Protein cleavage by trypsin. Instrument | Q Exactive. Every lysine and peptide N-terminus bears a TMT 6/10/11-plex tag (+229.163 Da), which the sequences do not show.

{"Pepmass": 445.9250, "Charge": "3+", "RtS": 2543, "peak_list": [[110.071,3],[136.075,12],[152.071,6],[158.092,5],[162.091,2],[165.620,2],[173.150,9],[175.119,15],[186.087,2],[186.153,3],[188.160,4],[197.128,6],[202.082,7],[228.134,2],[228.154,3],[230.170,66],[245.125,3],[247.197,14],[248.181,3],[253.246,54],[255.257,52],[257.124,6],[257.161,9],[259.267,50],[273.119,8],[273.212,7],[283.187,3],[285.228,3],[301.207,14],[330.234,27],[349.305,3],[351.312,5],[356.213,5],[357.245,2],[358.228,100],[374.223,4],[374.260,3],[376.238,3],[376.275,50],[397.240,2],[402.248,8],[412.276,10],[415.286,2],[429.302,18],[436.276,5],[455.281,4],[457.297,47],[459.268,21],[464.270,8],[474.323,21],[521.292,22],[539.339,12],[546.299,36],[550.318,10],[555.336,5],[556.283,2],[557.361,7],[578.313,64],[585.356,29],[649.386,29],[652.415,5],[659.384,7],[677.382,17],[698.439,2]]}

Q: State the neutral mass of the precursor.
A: With 1.00728 as the proton mass, (m/z − 1.00728) × 3 = 1334.753 Da.

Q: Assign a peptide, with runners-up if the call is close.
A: AYGGVLSGGAVR
ID confidence: 99%
Other contenders: -

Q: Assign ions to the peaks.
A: y1 = 175.119, y4 = 402.248, y5 = 459.268, y6 = 546.299, y7 = 659.384, b1 = 301.207, b2 = 464.270, b3 = 521.292, b4 = 578.313, b5 = 677.382, y1-NH3 = 158.092, y2-NH3 = 257.161, a1 = 273.212, a2 = 436.276, a4 = 550.318, a5 = 649.386, int GGA = 186.087, int SGG = 202.082, int GAV = 228.134, int SGGA = 273.119, imm. Y = 136.075, tag ion = 230.170

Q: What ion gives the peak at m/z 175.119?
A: The ion y1 accounts for m/z 175.119: the last residue (R), charge 1+.

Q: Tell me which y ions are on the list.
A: y1, y4, y5, y6 and y7.

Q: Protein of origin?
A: Large ribosomal subunit protein eL34 (RPL34, P40590, Pisum sativum), residues 77 to 88 (other genes whose proteins hold it: 3).

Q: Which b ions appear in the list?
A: b1, b2, b3, b4 and b5.